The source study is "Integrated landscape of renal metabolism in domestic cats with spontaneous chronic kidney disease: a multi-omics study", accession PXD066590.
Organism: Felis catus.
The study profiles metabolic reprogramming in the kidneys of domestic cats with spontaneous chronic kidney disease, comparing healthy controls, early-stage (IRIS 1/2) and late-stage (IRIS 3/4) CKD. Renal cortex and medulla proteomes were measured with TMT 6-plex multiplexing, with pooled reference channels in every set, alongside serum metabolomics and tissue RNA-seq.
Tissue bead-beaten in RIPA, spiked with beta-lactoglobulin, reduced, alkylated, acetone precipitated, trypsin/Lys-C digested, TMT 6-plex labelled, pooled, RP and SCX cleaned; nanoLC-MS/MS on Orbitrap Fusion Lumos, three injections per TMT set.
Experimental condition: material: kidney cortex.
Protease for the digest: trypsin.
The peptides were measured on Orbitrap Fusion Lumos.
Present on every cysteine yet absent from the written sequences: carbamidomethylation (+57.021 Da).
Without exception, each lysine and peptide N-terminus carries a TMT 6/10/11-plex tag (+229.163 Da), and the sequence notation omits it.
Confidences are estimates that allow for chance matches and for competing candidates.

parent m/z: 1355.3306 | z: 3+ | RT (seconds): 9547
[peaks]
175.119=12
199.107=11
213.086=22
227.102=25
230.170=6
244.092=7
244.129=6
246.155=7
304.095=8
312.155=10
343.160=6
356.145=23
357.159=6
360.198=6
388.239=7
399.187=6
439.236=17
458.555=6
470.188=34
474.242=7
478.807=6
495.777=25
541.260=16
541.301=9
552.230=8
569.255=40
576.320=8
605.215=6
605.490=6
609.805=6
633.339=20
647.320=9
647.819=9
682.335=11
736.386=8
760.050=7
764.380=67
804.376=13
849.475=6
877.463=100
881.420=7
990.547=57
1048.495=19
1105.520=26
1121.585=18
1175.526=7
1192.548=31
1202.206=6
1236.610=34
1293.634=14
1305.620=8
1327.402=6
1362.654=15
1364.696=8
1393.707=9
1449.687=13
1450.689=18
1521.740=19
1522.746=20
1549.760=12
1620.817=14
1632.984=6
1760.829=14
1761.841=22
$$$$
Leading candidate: ASSTGMIVM(ox)DGVEVPEENVLPDVSGLSGPFGCLNNAR (90%)
Modified residues: oxidation on M9 | Calculated mass: 4062.9540 Da | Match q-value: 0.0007 | Protein: Glutaryl-CoA dehydrogenase, mitochondrial (GCDH, A0ABI8ARR6) | Position in protein: 258-294 | Species: Felis catus | Precursor neutral mass: 4062.970 Da | Residues the ladder does not order: A1-S2, S3-T4, V8-L20, P21-V23, G25-L26, P29-F30, G31-L33
What each peak is: 877.463 -> b7; 764.380 -> b6; 569.255 -> PEENV internal; 470.188 -> PEEN internal; 1192.548 -> y11; 1105.520 -> y10; 356.145 -> PEE internal; 1761.841 -> y17 13C; 633.339 -> b5; 1048.495 -> y9; 1450.689 -> y14 13C; 1362.654 -> y13; 1760.829 -> y17; 1449.687 -> y14; 804.376 -> y7; 175.119 -> y1; 682.335 -> PEENVL internal; 312.155 -> PDV internal; 736.386 -> a6; 576.320 -> b4; 388.239 -> b2; 474.242 -> y4; 246.155 -> y2; 1175.526 -> y11-NH3; 399.187 -> PDVS internal; 230.170 -> whole tag; 244.129 -> VSG internal; 343.160 -> ENV internal; 360.198 -> y3